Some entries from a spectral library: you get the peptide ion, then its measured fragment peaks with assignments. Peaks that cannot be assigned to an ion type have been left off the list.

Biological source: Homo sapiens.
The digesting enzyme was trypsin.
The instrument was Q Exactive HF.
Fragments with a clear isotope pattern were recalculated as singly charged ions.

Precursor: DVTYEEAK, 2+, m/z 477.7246
#1 147.113,16 [y1+]
#2 187.108,100 [a2+]
#3 215.102,14 [b2+]
#4 218.149,13 [y2+]
#5 237.123,16 [internal TY-CO]
#6 259.092,5 [internal EE]
#7 265.119,9 [internal TY]
#8 329.177,16 [y3-H2O+]
#9 347.192,6 [y3+]
#10 639.294,14 [y5+]
#11 740.346,44 [y6+]
Estimated probability: 99%

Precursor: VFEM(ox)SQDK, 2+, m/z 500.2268
#1 147.113,10 [y1+]
#2 219.149,100 [a2+]
#3 247.144,21 [b2+]
#4 262.140,15 [y2+]
#5 477.230,34 [y4+]
#6 560.269,29 [y5-CH4SO+]
#7 624.268,30 [y5+]
#8 689.309,88 [y6-CH4SO+]
#9 753.307,56 [y6+]
#10 836.377,48 [y7-CH4SO+]
#11 900.367,14 [y7+]
Estimated probability: 99%

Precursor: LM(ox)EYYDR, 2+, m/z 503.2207
#1 158.092,9 [y1-NH3+]
#2 175.119,62 [y1+]
#3 197.128,29 [b2-CH4SO+]
#4 259.074,14 [internal M(ox)E-H2O]
#5 261.125,12 [b2+]
#6 273.119,10 [y2-NH3+]
#7 277.087,6 [internal M(ox)E]
#8 290.144,7 [y2+]
#9 436.181,6 [y3-NH3+]
#10 453.209,22 [y3+]
#11 471.218,10 [parent-CH4SO++]
#12 616.272,57 [y4+]
#13 727.303,18 [y5-H2O+]
#14 728.293,7 [y5-NH3+]
#15 745.315,100 [y5+]
#16 828.348,39 [y6-CH4SO+]
Estimated probability: 99%

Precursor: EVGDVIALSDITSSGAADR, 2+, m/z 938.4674
#1 175.119,33 [y1+]
#2 201.124,17 [a2+]
#3 211.108,13 [b2-H2O+]
#4 229.119,13 [b2+]
#5 383.155,34 [b4-H2O+]
#6 401.164,20 [b4+]
#7 482.222,18 [b5-H2O+]
#8 764.350,22 [y8+]
#9 877.430,26 [y9+]
#10 992.461,18 [y10+]
#11 1079.500,58 [y11+]
#12 1192.568,59 [y12+]
#13 1263.609,100 [y13+]
#14 1376.695,59 [y14+]
Estimated probability: 99%